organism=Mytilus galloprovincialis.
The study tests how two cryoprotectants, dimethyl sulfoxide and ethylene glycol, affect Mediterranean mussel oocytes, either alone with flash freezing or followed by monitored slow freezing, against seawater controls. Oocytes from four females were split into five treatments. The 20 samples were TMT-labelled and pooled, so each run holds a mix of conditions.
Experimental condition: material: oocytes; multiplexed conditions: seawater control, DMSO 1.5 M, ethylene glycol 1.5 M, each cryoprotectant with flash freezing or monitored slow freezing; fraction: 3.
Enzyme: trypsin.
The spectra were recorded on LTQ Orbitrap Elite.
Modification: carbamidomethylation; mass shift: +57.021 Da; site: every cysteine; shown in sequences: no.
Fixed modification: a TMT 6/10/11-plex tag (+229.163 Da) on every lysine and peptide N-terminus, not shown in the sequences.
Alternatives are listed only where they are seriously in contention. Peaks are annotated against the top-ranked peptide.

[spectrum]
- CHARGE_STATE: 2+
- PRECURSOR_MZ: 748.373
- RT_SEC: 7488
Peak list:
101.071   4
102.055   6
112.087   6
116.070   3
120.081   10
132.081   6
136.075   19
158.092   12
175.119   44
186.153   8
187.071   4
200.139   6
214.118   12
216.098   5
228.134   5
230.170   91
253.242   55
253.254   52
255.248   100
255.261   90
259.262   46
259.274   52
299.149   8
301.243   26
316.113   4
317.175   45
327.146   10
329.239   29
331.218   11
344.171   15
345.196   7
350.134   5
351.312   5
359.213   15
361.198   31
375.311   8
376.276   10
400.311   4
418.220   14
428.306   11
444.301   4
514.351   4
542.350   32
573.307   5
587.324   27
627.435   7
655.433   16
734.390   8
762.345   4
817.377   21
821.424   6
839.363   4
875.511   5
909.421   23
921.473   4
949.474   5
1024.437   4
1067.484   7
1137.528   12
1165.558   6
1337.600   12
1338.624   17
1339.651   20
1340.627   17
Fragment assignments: 175.12 [y1 +R], 361.20 [y2 +W], 418.22 [y3 +G], 762.35 [y6 +SQE], 909.42 [y7 +F], 1024.44 [y8 +D], 1137.53 [y9 +L], 359.21 [b1 +E], 587.32 [b3 +LD], 734.39 [b4 +F], 821.42 [b5 +S], 949.47 [b6 +Q], 158.09 [y1-17], 344.17 [y2-17], 331.22 [a1], 444.30 [a2], 350.13 [int(DFS)], 101.07 [Imm-Q], 102.06 [Imm-E], 112.09 [Imm-R-17], 120.08 [Imm-F], 230.17 [cleaved tag]
Candidate: ELDFSQEGWR, 99%
Calculated mass: 1494.7306 Da; Matched intensity: 31%; Source protein: Presequence protease, mitochondrial (MGAL_10B043687, A0A8B6HQP2); Residues: 170-179; Measured neutral mass: 1494.731 Da; Residues the ladder does not order: none